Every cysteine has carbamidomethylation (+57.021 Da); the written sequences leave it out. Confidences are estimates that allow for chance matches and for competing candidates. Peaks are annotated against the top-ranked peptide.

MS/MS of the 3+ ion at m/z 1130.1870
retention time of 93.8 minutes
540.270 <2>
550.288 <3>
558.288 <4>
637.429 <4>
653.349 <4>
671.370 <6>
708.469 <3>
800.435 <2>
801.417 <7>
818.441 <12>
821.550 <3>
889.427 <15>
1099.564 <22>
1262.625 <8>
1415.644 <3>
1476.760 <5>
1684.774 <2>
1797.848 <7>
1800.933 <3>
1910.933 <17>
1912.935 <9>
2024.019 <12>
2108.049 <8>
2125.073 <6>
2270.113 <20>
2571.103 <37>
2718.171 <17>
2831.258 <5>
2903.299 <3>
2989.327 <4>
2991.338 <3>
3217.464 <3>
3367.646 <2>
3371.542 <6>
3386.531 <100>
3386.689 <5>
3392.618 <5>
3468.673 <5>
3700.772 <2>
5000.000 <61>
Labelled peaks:
2571.103 y21
2718.171 y22
2831.258 y23
2989.327 y25
558.288 b6
671.370 b7
818.441 b8
800.435 b8-H2O
801.417 b8-NH3
Likeliest peptide: TANLSALFPCGDSMVCIIDDREDVWNYAR
Confidence: 0.60
Other candidates: anything else 0.40

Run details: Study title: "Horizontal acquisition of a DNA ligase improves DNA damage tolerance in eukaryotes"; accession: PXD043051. Sampled organism(s): Adineta vaga. Sample conditions: material: whole animal soluble protein extract. Protease used: trypsin. The peptides were measured on timsTOF Pro.